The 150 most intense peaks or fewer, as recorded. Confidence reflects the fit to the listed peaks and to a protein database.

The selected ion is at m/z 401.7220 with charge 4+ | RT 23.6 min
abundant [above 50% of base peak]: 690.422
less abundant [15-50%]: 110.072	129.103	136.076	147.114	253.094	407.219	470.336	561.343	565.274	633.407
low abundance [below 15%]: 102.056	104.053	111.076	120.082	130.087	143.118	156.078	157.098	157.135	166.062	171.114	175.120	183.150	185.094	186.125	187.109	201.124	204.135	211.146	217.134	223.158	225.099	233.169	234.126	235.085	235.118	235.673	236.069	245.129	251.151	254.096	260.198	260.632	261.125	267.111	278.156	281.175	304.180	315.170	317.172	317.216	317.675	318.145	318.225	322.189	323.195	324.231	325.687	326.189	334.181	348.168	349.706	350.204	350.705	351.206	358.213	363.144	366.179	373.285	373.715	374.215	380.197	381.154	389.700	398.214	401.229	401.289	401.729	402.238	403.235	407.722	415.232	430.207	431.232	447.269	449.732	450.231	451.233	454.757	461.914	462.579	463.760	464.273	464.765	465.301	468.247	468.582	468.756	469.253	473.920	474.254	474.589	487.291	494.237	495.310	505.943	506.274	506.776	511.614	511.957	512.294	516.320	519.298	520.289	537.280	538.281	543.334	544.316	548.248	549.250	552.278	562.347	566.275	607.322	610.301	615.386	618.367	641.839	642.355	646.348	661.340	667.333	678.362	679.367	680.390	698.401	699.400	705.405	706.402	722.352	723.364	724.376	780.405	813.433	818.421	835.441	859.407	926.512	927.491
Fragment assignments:
147.114	y1
204.135	y2
317.216	y3
561.343	y5
281.175	y5^2
698.401	y6
349.706	y6^2
813.433	y7
407.219	y7^2
926.512	y8
463.760	y8^2
641.839	y11^2
473.920	y12^3
511.614	y13^3
322.189	b3
451.233	b4
565.274	b5
678.362	b6
129.103	y1-18
130.087	y1-17
186.125	y2-18
187.109	y2-17
544.316	y5-17
398.214	y7-18^2
454.757	y8-18^2
304.180	b3-18
548.248	b5-17
661.340	b6-17
157.135	a2
537.280	a5
358.213	int(PFL)
363.144	int(HEN-18)
366.179	int(LDH)
380.197	int(LHE)
381.154	int(HEN)
494.237	int(LHEN)
102.056	imm. E
110.072	imm. H
120.082	imm. F
111.076	imm. H iso1
323.195	b3 iso1
350.204	y6^2 iso1
350.705	y6^2 iso2
407.722	y7^2 iso1
474.254	y12^3 iso1
474.589	y12^3 iso2
538.281	a5 iso1
549.250	b5-17 iso1
562.347	y5 iso1
566.275	b5 iso1
679.367	b6 iso1
699.400	y6 iso1
Proposed sequence: ALHENLLDHPFLGK, near certain, 99%
Precursor mass error: +4.4 ppm | Matched intensity: 43% | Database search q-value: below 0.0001 | Protein: M20/DapE protein YgeY (DEACI_0290, A0A8S0W5B2) | Location: 219-232 | Protein's organism: Acididesulfobacillus acetoxydans
Probable second peptide in the scan: LGYPLLK/2 at m/z 402.26, with b2 171.114, y2 260.198, y3 373.285, b4 431.232, y4 470.336, y6 690.422

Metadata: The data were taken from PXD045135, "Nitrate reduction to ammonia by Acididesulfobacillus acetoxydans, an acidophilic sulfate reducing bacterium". Taxon: Acididesulfobacillus acetoxydans. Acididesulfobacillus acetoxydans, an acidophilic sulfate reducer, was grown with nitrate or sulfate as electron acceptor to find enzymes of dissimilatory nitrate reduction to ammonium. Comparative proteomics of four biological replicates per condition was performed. Sample details: strain: DSM 29876; material: cells; medium: anoxic basal medium with glycerol and yeast extract; time: mid-exponential phase; treatment: nitrate as electron acceptor (20 mM nitrate). Enzyme: trypsin. Fragment spectra were generated by HCD and measured on Orbitrap Exploris 480.